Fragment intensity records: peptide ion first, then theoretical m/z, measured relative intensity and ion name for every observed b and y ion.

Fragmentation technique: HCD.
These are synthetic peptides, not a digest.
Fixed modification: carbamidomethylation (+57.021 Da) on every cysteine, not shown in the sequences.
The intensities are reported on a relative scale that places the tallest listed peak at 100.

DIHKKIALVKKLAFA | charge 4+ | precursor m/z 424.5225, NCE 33
229.118 [20.0] (b2)
237.123 [75.0] (y2)
307.196 [2.0] (b8+++)
308.160 [3.0] (y3)
311.687 [27.0] (b5++)
339.221 [9.0] (y6++)
366.177 [72.0] (b3)
368.229 [40.0] (b6++)
388.755 [10.0] (y7++)
401.273 [4.0] (y11+++)
403.748 [39.0] (b7++)
425.615 [7.0] (b11+++)
443.971 [6.0] (y12+++)
445.297 [24.0] (y8++)
460.290 [100.0] (b8++)
463.310 [11.0] (b12+++)
480.816 [16.0] (y9++)
486.989 [38.0] (b13+++)
489.657 [62.0] (y13+++)
494.272 [26.0] (b4)
509.824 [21.0] (b9++)
527.352 [19.0] (y14+++)
536.012 [20.0] (b14+++)
537.358 [9.0] (y10++)
549.340 [27.0] (y5)
573.872 [8.0] (b10++)
601.405 [6.0] (y11++)
622.367 [13.0] (b5)
637.919 [6.0] (b11++)
665.453 [5.0] (y12++)
677.434 [27.0] (y6)
694.461 [5.0] (b12++)
729.980 [10.0] (b13++)
735.451 [8.0] (b6)
776.503 [7.0] (y7)
790.524 [7.0] (y14++)
806.488 [10.0] (b7)
889.587 [2.0] (y8)
919.572 [7.0] (b8)
960.624 [2.0] (y9)
1018.641 [7.0] (b9)

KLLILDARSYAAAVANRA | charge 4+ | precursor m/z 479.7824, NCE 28
216.122 [4.0] (y4++)
242.186 [2.0] (b2)
265.656 [14.0] (y5++)
301.174 [3.0] (y6++)
355.270 [2.0] (b3)
360.199 [22.0] (y3)
431.236 [100.0] (y4)
468.354 [4.0] (b4)
505.821 [2.0] (b9++)
530.305 [36.0] (y5)
581.438 [1.0] (b5)
587.353 [10.0] (b10++)
601.342 [14.0] (y6)
622.872 [41.0] (b11++)
658.390 [74.0] (b12++)
668.342 [2.0] (y13++)
672.379 [2.0] (y7)
693.909 [79.0] (b13++)
696.465 [3.0] (b6)
743.443 [4.0] (b14++)

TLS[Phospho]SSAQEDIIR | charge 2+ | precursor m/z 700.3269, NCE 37
175.119 [65.0] (y1)
215.139 [38.0] (b2)
288.203 [25.0] (y2)
382.137 [6.0] (b3)
401.287 [67.0] (y3)
516.314 [49.0] (y4)
645.357 [67.0] (y5)
773.415 [77.0] (y6)
844.452 [100.0] (y7)
931.484 [89.0] (y8)
1018.516 [59.0] (y9)
1185.515 [8.0] (y10)